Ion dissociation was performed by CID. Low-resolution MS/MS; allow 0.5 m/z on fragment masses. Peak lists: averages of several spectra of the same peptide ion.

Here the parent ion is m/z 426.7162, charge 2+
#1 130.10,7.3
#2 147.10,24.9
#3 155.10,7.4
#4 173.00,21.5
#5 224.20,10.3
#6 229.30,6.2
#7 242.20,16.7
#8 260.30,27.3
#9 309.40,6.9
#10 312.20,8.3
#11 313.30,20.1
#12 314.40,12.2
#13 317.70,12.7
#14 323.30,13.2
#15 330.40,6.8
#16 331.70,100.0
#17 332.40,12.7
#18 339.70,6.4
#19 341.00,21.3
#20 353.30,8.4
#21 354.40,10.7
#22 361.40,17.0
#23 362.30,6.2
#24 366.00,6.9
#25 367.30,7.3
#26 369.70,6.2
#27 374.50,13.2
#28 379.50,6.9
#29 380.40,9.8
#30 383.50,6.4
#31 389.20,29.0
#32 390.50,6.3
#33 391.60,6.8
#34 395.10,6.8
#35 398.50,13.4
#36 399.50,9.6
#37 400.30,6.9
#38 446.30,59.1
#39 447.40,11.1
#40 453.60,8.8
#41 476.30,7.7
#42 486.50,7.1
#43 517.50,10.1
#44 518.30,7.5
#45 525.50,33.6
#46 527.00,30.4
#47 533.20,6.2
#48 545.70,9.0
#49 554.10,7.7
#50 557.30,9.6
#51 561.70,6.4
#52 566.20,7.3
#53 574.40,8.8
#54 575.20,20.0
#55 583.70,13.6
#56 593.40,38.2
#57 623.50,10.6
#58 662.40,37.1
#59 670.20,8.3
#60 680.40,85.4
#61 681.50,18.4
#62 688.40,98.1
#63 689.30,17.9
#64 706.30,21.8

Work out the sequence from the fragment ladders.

The precursor, m/z 426.7162 with charge state 2+, has neutral mass 851.418 Da.

Here is the y series, read from the C-terminus and starting from water plus a proton (19.018):
y1 147.10: +128.08 = K/Q
y2 260.30: +113.20 = L/I
y3 446.30: +186.00 = W
y4 593.40: +147.10 = F
y5 680.40: +87.00 = S
Between the last y ion and the whole peptide (MH+): 172.03 = a gap consistent with A + T, or D + G

b series, reading in from the N-terminus, initial value a proton (1.007):
b2 173.00: +171.99 = a gap consistent with A + T, or D + G
b 706.30: +533.30 = an open gap
Subtract the last b ion from the whole peptide (MH+, less water): 128.11 = K/Q

These singly charged ions give only part of the sequence: {171.99}SFWL(K/Q). L stands for leucine or isoleucine, which have the same mass.

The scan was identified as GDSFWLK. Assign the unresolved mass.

171.99 Da is GD, whose residues add up to 172.048.
Peptide mass: 851.418 Da (calculated).

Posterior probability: 99%
Peak identities:
* 130.10 = y1-NH3
* 147.10 = y1
* 155.10 = b2-H2O
* 173.00 = b2
* 242.20 = y2-H2O or b3-H2O
* 260.30 = y2
* 389.20 = b4-H2O
* 446.30 = y3
* 447.40 = y3 M+1
* 575.20 = b5-H2O
* 593.40 = y4
* 680.40 = y5
* 681.50 = y5 M+1
* 688.40 = b6-H2O
* 689.30 = b6-H2O M+1
* 706.30 = b6